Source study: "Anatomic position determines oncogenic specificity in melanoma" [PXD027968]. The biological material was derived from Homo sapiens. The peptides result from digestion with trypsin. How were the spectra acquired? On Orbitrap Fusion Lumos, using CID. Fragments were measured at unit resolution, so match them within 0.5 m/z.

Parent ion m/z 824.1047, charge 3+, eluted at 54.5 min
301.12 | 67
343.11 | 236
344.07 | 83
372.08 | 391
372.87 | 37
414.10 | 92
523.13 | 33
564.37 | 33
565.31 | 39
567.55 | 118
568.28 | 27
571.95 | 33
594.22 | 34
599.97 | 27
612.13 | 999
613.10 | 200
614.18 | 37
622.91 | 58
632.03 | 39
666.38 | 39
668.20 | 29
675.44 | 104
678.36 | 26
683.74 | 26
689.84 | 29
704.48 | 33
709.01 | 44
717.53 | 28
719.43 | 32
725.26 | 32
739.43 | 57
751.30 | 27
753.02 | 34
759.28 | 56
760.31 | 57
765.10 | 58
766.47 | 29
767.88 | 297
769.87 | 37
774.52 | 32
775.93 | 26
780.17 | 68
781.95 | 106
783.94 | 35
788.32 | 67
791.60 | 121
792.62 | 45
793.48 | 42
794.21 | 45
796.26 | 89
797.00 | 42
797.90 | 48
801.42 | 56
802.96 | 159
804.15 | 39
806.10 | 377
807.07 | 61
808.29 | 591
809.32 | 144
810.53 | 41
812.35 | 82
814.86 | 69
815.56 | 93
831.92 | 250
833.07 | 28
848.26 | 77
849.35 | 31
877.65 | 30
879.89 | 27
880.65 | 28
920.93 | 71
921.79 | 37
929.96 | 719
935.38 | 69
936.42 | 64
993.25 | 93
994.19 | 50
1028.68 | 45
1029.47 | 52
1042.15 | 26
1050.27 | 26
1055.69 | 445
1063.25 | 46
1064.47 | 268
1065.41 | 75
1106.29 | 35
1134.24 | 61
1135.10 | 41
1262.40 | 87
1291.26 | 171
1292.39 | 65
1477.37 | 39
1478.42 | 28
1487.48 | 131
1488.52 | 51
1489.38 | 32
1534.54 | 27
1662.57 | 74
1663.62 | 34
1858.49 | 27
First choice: [TMT6plex]-AAPPPGQSQAQSQGQPVPTAPAR [confident, 99%]
Molecular formula: C103[13C]4H173N32[15N]O34
Precursor mass error: -0.2 ppm
Intensity explained: 59%
Protein: SWI/SNF-related matrix-associated actin-dependent regulator of chromatin subfamily D member 3 (SMARCD3, Q6STE5)
Precursor neutral mass: 2469.292 Da
Stretches of unproven order: P3-Q7, A10-Q11, P16-V17, P18-T19, P21-R23
Marked peaks:
- 612.13: y6
- 929.96: b17^2+
- 808.29: y8
- 1055.69: b20-H2O^2+
- 372.08: b2
- 767.88: b14^2+
- 1064.47: b20^2+
- 831.92: b15^2+
- 343.11: y3
- 613.10: y6 isotope
- 802.96: y16-H2O^2+
- 809.32: y8 isotope
- 675.44: b12^2+
- 993.25: y10
- 414.10: y4
- 1262.40: b11
- 812.35: y16^2+
- 848.26: b7
- 1662.57: b15
- 935.38: b8
- 301.12: b1
- 739.43: b13^2+
- 994.19: y10 isotope
- 594.22: y6-H2O
- 1663.62: b15 isotope
- 704.48: y14^2+
- 849.35: b7 isotope
- 1534.54: b14